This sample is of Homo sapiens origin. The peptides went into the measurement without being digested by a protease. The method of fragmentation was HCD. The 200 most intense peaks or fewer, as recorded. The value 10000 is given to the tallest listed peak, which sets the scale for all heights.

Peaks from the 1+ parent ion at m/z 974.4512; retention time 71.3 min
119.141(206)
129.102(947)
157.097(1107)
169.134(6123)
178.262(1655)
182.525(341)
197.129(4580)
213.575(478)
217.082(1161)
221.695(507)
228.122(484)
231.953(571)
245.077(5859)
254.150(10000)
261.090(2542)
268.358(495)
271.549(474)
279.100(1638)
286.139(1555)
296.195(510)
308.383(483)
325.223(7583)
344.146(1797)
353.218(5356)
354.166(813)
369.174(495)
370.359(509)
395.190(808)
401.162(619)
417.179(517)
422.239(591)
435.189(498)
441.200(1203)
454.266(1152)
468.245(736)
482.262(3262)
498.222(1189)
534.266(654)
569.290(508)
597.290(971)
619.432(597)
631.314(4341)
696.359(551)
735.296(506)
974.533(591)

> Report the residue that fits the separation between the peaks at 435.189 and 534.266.
gap=99.077; residue=valine (V); residue mass=99.068

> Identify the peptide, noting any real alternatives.
DEVPVGVEM (prob. 99%)

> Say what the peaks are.
* 217.082 = a2
* 245.077 = b2
* 254.150 = int. PVG
* 261.090 = y2-H2O
* 279.100 = y2
* 286.139 = int. GVE
* 296.195 = int. VPV
* 344.146 = b3
* 353.218 = int. VPVG
* 417.179 = y4-H2O
* 435.189 = y4
* 441.200 = b4
* 482.262 = int. PVGVE
* 534.266 = y5
* 597.290 = b6
* 631.314 = y6
* 696.359 = b7

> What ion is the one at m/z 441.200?
The ion at m/z 441.200 is b4, corresponding to the first 4 residues (DEVP), charge 1+.

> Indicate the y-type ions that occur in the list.
y2, y4, y5 and y6.

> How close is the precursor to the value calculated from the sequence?
+1.3 ppm, based on a calculated m/z of 974.4499.

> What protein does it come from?
Zinc finger MYM-type protein 4 (ZMYM4, Q5VZL5), residues 1450 to 1458.